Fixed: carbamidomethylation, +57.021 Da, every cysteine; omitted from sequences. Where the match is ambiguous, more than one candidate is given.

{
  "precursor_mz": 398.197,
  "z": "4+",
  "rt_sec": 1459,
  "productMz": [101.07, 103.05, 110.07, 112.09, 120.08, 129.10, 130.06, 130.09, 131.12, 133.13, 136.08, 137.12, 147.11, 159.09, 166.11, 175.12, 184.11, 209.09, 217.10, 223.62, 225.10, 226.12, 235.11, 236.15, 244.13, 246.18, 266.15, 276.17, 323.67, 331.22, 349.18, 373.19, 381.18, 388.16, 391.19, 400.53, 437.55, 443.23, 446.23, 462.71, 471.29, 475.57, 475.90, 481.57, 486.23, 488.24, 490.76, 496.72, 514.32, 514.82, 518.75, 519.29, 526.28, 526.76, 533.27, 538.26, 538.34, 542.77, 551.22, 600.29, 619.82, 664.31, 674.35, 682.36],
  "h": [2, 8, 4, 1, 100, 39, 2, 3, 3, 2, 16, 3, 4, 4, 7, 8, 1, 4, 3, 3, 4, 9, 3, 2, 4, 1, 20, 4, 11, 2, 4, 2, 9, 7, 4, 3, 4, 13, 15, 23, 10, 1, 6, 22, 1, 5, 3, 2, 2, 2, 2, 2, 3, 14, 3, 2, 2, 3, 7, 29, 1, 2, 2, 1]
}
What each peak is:
175.12 y1+
331.22 y2+
166.11 y2++
266.15 y4++
323.67 y5++
381.18 y6++
462.71 y7++
526.76 y8++
600.29 y9++
400.53 y9+++
443.23 y10+++
481.57 y11+++
391.19 b3+
538.26 b4+
373.19 b3-H2O+
235.11 a2+
244.13 int(DK)
276.17 int(KF)
519.29 int(DKFK)
112.09 Imm-R-NH3
120.08 Imm-F
136.08 Imm-Y
Candidates, best first:
- FDKFKYDDAERR | 99%
Modifications: none; Chemical formula: C71H104N20O22; Monoisotopic mass: 1588.7634 Da; Intensity explained: 61%

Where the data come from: The sample was prepared from Homo sapiens. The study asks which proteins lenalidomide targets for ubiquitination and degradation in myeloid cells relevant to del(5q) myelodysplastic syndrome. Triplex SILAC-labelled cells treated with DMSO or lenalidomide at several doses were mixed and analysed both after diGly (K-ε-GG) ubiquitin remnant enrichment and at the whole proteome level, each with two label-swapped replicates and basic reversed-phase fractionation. The sample: extract: whole proteome; method: triplex SILAC (light/medium/heavy), basic reversed-phase fractionation, Q Exactive; silac mix: light lenalidomide 1 uM, medium lenalidomide 10 uM, heavy DMSO; fraction: 20. Fragmentation: HCD.